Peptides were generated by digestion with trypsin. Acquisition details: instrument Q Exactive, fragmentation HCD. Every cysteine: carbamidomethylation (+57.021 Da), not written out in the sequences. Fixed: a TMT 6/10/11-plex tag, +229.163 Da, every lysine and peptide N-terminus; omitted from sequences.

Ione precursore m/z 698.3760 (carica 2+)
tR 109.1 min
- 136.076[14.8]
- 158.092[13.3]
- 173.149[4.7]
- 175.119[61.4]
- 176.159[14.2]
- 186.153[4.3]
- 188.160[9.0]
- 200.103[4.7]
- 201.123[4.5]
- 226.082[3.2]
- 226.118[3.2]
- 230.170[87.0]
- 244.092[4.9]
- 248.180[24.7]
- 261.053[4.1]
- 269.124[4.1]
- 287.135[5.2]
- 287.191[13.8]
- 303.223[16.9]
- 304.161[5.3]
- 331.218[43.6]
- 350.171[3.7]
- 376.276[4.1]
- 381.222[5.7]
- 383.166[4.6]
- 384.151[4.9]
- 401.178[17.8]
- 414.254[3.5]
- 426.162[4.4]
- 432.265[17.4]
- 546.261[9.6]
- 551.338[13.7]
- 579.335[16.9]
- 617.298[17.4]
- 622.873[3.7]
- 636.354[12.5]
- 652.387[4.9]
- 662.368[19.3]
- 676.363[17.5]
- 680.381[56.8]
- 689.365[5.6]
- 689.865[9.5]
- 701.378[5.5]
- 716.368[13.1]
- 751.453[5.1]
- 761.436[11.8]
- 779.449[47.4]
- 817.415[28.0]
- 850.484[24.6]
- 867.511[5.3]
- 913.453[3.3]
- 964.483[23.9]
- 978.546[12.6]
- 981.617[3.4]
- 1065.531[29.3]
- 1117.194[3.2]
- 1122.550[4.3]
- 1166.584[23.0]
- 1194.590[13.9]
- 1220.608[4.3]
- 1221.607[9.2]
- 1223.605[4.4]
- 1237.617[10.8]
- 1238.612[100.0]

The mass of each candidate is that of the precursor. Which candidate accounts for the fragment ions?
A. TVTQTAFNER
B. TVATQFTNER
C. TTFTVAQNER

Answer: C
In terms of matched b and y ions, the counts are 6 for A, 6 for B and 15 for C.

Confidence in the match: 0.99
Peak identities: {"175.12": "y1", "304.16": "y2", "546.26": "y4", "617.30": "y5", "716.37": "y6", "817.42": "y7", "964.48": "y8", "1065.53": "y9", "331.22": "b1", "432.27": "b2", "579.34": "b3", "680.38": "b4", "779.45": "b5", "850.48": "b6", "978.55": "b7", "158.09": "y1-NH3", "287.14": "y2-NH3", "401.18": "y3-NH3", "350.17": "y6-NH3(2+)", "414.25": "b2-H2O", "662.37": "b4-H2O", "761.44": "b5-H2O", "303.22": "a1", "551.34": "a3", "652.39": "a4", "751.45": "a5", "689.37": "prec-H2O(2+)", "689.87": "prec-NH3(2+)", "200.10": "AQ internal", "201.12": "TV internal", "226.08": "NE-H2O internal", "244.09": "NE internal", "230.17": "whole tag"}